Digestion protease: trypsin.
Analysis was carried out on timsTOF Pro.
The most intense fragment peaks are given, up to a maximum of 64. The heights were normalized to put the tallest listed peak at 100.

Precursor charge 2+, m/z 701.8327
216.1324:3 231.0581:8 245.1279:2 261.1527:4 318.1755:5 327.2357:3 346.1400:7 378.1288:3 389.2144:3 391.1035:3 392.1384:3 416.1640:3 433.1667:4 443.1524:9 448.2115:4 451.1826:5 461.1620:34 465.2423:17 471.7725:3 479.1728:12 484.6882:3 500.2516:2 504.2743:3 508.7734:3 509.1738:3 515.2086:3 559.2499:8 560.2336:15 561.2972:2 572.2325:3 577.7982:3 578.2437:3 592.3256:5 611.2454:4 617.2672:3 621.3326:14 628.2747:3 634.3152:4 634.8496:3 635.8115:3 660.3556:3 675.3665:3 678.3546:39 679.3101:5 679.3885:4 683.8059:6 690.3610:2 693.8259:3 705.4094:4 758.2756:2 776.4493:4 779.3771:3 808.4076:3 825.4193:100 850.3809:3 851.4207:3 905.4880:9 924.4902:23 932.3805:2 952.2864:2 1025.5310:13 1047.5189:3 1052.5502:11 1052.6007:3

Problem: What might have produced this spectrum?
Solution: {"DDFTVFGGVFGNK": "99%"}

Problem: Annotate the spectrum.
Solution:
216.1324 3 none
231.0581 8 b_2
245.1279 2 none
261.1527 4 y_2
318.1755 5 y_3
327.2357 3 none
346.1400 7 none
378.1288 3 b_3
389.2144 3 none
391.1035 3 none
392.1384 3 none
416.1640 3 none
433.1667 4 none
443.1524 9 none
448.2115 4 y_4-NH3
451.1826 5 a_4
461.1620 34 b_4-H2O
465.2423 17 y_4
471.7725 3 none
479.1728 12 b_4
484.6882 3 none
500.2516 2 none
504.2743 3 y_10-H2O(2+)
508.7734 3 none
509.1738 3 none
515.2086 3 none
559.2499 8 none
560.2336 15 b_5-H2O
561.2972 2 none
572.2325 3 none
577.7982 3 y_11-H2O(2+)
578.2437 3 b_5
592.3256 5 none
611.2454 4 none
617.2672 3 none
621.3326 14 y_6
628.2747 3 none
634.3152 4 none
634.8496 3 none
635.8115 3 y_12-NH3(2+)
660.3556 3 none
675.3665 3 none
678.3546 39 y_7
679.3101 5 none
679.3885 4 none
683.8059 6 none
690.3610 2 none
693.8259 3 none
705.4094 4 none
758.2756 2 none
776.4493 4 none
779.3771 3 none
808.4076 3 y_8-NH3
825.4193 100 y_8
850.3809 3 none
851.4207 3 none
905.4880 9 none
924.4902 23 y_9
932.3805 2 none
952.2864 2 none
1025.5310 13 y_10
1047.5189 3 none
1052.5502 11 none
1052.6007 3 none